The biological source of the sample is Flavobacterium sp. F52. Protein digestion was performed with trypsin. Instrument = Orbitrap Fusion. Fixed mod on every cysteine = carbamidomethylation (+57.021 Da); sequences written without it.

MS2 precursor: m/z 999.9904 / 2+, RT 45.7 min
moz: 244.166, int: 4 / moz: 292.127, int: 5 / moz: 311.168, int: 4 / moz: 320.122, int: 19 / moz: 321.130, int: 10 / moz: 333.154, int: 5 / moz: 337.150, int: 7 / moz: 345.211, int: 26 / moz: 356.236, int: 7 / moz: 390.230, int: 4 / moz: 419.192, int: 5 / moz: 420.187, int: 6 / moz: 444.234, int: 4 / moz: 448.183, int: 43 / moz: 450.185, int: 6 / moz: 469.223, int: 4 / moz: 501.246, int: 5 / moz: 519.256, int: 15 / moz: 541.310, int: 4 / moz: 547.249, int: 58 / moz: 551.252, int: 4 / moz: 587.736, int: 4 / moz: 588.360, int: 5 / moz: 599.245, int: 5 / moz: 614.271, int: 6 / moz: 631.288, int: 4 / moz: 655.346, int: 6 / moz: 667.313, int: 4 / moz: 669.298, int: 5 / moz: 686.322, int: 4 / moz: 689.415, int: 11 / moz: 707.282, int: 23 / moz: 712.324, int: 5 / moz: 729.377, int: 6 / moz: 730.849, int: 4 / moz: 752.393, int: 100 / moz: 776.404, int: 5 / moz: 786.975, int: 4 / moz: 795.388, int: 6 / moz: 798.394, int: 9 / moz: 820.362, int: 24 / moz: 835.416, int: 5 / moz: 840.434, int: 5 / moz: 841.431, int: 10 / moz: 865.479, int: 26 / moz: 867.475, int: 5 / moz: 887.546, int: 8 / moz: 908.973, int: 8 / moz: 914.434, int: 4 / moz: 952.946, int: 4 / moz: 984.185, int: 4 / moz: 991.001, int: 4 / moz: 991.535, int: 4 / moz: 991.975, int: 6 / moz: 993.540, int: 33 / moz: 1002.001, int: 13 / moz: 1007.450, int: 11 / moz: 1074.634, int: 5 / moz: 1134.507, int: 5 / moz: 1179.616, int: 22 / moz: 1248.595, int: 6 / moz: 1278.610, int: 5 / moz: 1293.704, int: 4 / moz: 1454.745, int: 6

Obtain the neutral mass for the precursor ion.
Take the m/z, subtract 1.00728, multiply what remains by 2, and you get 1997.966 Da.

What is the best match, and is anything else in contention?
DGFQVCLWQLPYFTPK - 99%

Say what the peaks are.
y2 (244.166), a3 (292.127), b3 (320.122), int(GFQ) (333.154), y3 (345.211), a4 (420.187), b4 (448.183), int(QVCL) (501.246), a5 (519.256), int(LWQL) (541.310), b5 (547.249), y5 (655.346), b6 (707.282), y6 (752.393), y12^2 (776.404), b7 (820.362), y13^2 (840.434), y7 (865.479), precursor-H2O^2 (991.001), y8 (993.540), b9 (1134.507), y9 (1179.616)

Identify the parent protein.
Alpha-D-xyloside xylohydrolase (SAMN02927916_1097, A0ABY0LD85, Flavobacterium anhuiense), residues 405 to 420; it is shared, with other genes numbering 2.